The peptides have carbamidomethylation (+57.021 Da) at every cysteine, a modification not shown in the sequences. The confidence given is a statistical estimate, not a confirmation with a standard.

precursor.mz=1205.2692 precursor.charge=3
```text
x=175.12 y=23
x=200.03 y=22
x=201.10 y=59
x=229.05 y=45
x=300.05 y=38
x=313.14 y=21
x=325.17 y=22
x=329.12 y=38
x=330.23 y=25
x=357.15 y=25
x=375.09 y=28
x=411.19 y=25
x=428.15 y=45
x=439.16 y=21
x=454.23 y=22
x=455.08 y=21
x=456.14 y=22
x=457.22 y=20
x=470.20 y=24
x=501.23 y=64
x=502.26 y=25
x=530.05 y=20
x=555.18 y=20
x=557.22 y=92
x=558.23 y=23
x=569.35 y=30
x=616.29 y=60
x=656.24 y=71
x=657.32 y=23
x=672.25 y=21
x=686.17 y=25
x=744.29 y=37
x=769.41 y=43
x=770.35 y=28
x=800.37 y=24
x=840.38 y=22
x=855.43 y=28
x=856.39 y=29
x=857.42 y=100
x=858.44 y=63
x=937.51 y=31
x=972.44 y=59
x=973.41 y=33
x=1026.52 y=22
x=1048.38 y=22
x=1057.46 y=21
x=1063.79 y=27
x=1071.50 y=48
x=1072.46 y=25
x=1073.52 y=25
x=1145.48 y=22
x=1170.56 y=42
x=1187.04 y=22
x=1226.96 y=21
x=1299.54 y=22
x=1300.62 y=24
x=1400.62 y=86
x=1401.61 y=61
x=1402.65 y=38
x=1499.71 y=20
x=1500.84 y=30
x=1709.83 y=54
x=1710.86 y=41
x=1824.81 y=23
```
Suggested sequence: DIAQEVISTLGNN(+0.98)GTFENPIVTEVVDLKDYYR
Estimated confidence: uncertain, 50%
Other candidates: DIAQEVISTLGNNGTFEN(+0.98)PIVTEVVDLKDYYR (outside chance, 35%)
Protein: Peptide methionine sulfoxide reductase MsrA (msrA, Q119G2); Protein positions: 107-138; Organism: Trichodesmium erythraeum
Assignments (top candidate):
```text
x=175.12 y=23 "y1"
x=200.03 y=22 "?"
x=201.10 y=59 "a2"
x=229.05 y=45 "b2"
x=300.05 y=38 "b3"
x=313.14 y=21 "?"
x=325.17 y=22 "?"
x=329.12 y=38 "?"
x=330.23 y=25 "?"
x=357.15 y=25 "?"
x=375.09 y=28 "?"
x=411.19 y=25 "b4-NH3"
x=428.15 y=45 "b4"
x=439.16 y=21 "?"
x=454.23 y=22 "?"
x=455.08 y=21 "?"
x=456.14 y=22 "?"
x=457.22 y=20 "?"
x=470.20 y=24 "?"
x=501.23 y=64 "y3"
x=502.26 y=25 "y3 iso1"
x=530.05 y=20 "?"
x=555.18 y=20 "?"
x=557.22 y=92 "b5"
x=558.23 y=23 "b5 iso1"
x=569.35 y=30 "?"
x=616.29 y=60 "y4"
x=656.24 y=71 "b6"
x=657.32 y=23 "b6 iso1"
x=672.25 y=21 "?"
x=686.17 y=25 "?"
x=744.29 y=37 "y5"
x=769.41 y=43 "b7"
x=770.35 y=28 "b7 iso1"
x=800.37 y=24 "?"
x=840.38 y=22 "y6-NH3"
x=855.43 y=28 "y14++"
x=856.39 y=29 "b8"
x=857.42 y=100 "y6"
x=858.44 y=63 "y6 iso1"
x=937.51 y=31 "?"
x=972.44 y=59 "y7"
x=973.41 y=33 "y7 iso1"
x=1026.52 y=22 "?"
x=1048.38 y=22 "?"
x=1057.46 y=21 "?"
x=1063.79 y=27 "?"
x=1071.50 y=48 "y8"
x=1072.46 y=25 "y8 iso1"
x=1073.52 y=25 "?"
x=1145.48 y=22 "?"
x=1170.56 y=42 "y9"
x=1187.04 y=22 "y20++"
x=1226.96 y=21 "?"
x=1299.54 y=22 "y10"
x=1300.62 y=24 "?"
x=1400.62 y=86 "y11"
x=1401.61 y=61 "y11 iso1"
x=1402.65 y=38 "?"
x=1499.71 y=20 "y12"
x=1500.84 y=30 "?"
x=1709.83 y=54 "y14"
x=1710.86 y=41 "y14 iso1"
x=1824.81 y=23 "?"
```

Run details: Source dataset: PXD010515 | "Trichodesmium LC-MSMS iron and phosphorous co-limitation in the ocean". The sample is from Trichodesmium erythraeum IMS101. Conditions of this sample: strain: IMS101. Enzymatic digestion was performed using trypsin. The instrument used was Orbitrap Fusion. The fragment scans are low resolution (about ±0.5 m/z).